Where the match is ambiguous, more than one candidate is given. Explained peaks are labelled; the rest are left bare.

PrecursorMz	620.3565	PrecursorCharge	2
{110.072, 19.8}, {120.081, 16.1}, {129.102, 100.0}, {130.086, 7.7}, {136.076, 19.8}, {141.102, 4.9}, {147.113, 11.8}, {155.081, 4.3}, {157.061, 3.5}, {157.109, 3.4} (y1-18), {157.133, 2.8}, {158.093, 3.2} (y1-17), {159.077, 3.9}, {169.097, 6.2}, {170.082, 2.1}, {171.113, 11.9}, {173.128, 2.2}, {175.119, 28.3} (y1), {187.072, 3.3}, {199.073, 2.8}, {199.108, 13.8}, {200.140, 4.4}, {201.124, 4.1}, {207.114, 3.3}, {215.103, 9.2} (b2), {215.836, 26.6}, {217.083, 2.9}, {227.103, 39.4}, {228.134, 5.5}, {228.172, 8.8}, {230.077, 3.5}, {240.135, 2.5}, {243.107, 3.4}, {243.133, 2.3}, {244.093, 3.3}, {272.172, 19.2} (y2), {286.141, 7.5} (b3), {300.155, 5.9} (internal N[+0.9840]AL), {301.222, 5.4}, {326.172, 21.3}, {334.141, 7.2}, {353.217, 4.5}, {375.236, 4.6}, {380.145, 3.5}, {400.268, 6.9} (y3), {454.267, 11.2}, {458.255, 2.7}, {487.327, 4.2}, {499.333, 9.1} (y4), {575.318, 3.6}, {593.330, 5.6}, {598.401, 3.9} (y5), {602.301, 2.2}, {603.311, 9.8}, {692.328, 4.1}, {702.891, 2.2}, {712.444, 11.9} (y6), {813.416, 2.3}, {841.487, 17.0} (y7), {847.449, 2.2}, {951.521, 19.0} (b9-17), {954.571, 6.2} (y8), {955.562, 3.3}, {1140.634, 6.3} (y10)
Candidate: VN[+0.9840]ALENVVKPR, 99%
Calculated mass: 1238.6983 Da
Precursor error: +0.1 ppm
Protein's organism: Brachypodium distachyon
Order taken from the database: none

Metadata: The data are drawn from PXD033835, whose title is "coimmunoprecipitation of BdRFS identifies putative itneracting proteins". The biological material was derived from Brachypodium distachyon. Co-IP eluates run briefly on 12.5% SDS-PAGE, excised as single band, reduced, alkylated, in-gel trypsin digested; nanoLC on C18 PepMap 25 cm, 30 min gradient; Q Exactive HF-X top-15 DDA with HCD. Sample details: material: leaf; health: healthy; extract: co-immunoprecipitation eluate, in-gel trypsin digest. For digestion, trypsin was used. Charge deconvolution was applied to those fragments whose charge was readable.